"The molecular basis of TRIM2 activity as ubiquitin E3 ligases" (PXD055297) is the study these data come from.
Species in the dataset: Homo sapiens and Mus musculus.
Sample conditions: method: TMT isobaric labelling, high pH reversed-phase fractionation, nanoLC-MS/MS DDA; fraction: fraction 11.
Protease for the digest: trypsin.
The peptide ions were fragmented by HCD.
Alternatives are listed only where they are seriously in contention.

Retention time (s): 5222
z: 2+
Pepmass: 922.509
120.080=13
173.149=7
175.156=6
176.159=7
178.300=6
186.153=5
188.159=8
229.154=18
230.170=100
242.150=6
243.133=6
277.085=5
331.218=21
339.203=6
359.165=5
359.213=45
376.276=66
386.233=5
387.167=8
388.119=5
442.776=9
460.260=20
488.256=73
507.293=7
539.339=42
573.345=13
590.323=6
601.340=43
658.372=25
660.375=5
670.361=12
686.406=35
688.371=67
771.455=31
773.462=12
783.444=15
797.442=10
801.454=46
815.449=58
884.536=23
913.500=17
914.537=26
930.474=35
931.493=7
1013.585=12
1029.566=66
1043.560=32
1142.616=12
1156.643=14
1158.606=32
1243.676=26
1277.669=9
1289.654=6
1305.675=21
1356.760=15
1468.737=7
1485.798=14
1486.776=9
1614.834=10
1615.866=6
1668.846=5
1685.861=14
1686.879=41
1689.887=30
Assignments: y1 +K[TMT6plex] at 376.276, y2 +Y at 539.339, y3 +F at 686.406, y4 +E at 815.449, y5 +D at 930.474, y6 +L at 1043.560, y7 +L at 1156.643, y8 +S at 1243.676, y9 +L at 1356.760, y10 +E at 1485.798, b1 +[TMT6plex]-E at 359.213, b2 +E at 488.256, b3 +L at 601.340, b4 +S at 688.371, b5 +L at 801.454, b6 +L at 914.537, b7 +D at 1029.566, b8 +E at 1158.606, b9 +F at 1305.675, b10 +Y at 1468.737, y4-H2O at 797.442, b4-H2O at 670.361, b5-H2O at 783.444, a1 at 331.218, a2 at 460.260, a3 at 573.345, a4 at 660.375, a5 at 773.462, parent-H2O^2+ at 913.500, EL internal at 243.133, Imm-F at 120.080, intact tag at 230.170
ID: [TMT6plex]-EELSLLDEFYK[TMT6plex]
Conf.: 99%
PTMs: a TMT 6/10/11-plex tag on the N-terminus and a TMT 6/10/11-plex tag on K11 | Molecular formula: C80[13C]8H136N14[15N]2O26 | Calculated mass: 1843.0021 Da | Share of listed intensity explained: 74% | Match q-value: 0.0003 | Observed mass: 1843.003 Da | Peptide ends: one end was not made by the enzyme